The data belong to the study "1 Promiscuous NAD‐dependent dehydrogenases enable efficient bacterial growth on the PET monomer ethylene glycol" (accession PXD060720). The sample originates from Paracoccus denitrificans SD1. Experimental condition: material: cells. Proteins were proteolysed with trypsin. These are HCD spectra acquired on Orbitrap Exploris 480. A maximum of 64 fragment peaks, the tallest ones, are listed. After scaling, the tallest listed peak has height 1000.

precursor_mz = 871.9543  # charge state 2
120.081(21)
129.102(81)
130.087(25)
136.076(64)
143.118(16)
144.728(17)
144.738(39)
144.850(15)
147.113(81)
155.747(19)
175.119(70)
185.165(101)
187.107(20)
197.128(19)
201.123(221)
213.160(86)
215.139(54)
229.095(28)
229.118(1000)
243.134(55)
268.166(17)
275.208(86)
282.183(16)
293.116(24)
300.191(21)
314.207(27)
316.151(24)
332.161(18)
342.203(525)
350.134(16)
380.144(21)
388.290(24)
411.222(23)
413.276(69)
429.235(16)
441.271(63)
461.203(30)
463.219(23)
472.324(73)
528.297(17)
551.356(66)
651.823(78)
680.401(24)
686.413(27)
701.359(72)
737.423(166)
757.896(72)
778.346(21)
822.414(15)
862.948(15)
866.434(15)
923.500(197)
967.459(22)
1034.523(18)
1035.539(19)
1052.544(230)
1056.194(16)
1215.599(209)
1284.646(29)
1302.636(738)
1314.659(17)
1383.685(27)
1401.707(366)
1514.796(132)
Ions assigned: 129.102 y1-H2O, 130.087 y1-NH3, 136.076 Imm-Y, 147.113 y1, 185.165 internal IV-CO, 187.107 internal VS, 201.123 a2, 213.160 internal IV, 215.139 internal EI-CO, 229.118 b2, 243.134 internal EI, 275.208 y2, 282.183 internal IVS-H2O, 293.116 internal YE, 300.191 internal IVS, 314.207 a3, 342.203 b3, 350.134 internal GEY, 380.144 internal SYE, 388.290 y3, 413.276 a4, 429.235 internal EIVS, 441.271 b4, 463.219 internal GEYL, 528.297 b5, 551.356 y4, 651.823 y10++, 680.401 y5, 701.359 y11++, 737.423 y6, 757.896 y12++, 822.414 y13++, 862.948 parent-H2O++, 923.500 y7, 1034.523 y8-H2O, 1052.544 y8, 1215.599 y9, 1302.636 y10, 1383.685 y11-H2O, 1401.707 y11, 1514.796 y12
Likeliest peptide: VEIVSYEWGEYLKK, firm
Modifications: none
Elemental formula: C83H123N17O24
Precursor mass error: +0.8 ppm
Share of listed intensity explained: 90%
Cleavages seen: 13 of 13
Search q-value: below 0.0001
Protein: Extracellular solute-binding protein, family 5 (Pden_1671, A1B2M4)
Residues: 407-420
Taxon: Paracoccus denitrificans
Neutral mass: 1741.894 Da